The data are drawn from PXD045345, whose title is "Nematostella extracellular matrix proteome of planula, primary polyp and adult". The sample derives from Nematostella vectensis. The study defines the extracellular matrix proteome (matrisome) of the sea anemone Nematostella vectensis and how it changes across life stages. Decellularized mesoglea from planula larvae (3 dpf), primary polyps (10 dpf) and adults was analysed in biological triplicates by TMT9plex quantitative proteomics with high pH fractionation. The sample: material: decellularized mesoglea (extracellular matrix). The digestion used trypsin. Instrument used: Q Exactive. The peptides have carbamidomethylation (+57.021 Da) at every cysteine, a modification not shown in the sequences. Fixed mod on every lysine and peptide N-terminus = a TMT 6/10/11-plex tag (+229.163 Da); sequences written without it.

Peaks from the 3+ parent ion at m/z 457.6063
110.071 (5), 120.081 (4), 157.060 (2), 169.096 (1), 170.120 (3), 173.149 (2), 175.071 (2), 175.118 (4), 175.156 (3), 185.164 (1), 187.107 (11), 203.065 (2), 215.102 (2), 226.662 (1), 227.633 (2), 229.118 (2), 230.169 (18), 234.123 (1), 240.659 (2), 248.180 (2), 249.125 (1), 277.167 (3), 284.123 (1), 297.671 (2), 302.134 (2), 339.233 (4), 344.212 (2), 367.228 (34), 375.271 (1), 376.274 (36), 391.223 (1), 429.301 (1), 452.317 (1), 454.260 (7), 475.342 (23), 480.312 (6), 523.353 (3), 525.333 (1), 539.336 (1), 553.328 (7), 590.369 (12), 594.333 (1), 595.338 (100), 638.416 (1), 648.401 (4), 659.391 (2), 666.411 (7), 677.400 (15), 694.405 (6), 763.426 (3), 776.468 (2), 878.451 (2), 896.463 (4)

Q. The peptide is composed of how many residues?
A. 8 residues.

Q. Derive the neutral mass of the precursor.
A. The calculation (m/z − 1.00728) × 3 returns 1369.797 Da.

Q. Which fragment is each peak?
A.
  376.27 y1
  475.34 y2
  590.37 y3
  677.40 y4
  776.47 y5
  367.23 b1
  480.31 b2
  240.66 b2++
  595.34 b3
  694.41 b4
  391.22 b5++
  896.46 b6
  659.39 y4-H2O
  763.43 b5-H2O
  878.45 b6-H2O
  339.23 a1
  452.32 a2
  666.41 a4
  169.10 internal VS-H2O
  175.07 internal SD-CO
  187.11 internal VS
  203.07 internal SD
  215.10 internal DV
  229.12 internal ID
  284.12 internal DVS-H2O
  302.13 internal DVS
  110.07 immonium H
  230.17 tag ion

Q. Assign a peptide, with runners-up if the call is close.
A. HIDVSDVK
Est. probability: 0.99

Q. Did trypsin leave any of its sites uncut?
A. Zero.

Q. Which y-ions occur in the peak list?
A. y1, y2, y3, y4 and y5.

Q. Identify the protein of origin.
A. Large ribosomal subunit protein eL6 (NEMVEDRAFT_v1g236919, A7S4S4), residues 156 to 163.

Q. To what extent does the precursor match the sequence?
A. Expected m/z 457.6063; deviation 0.0 ppm.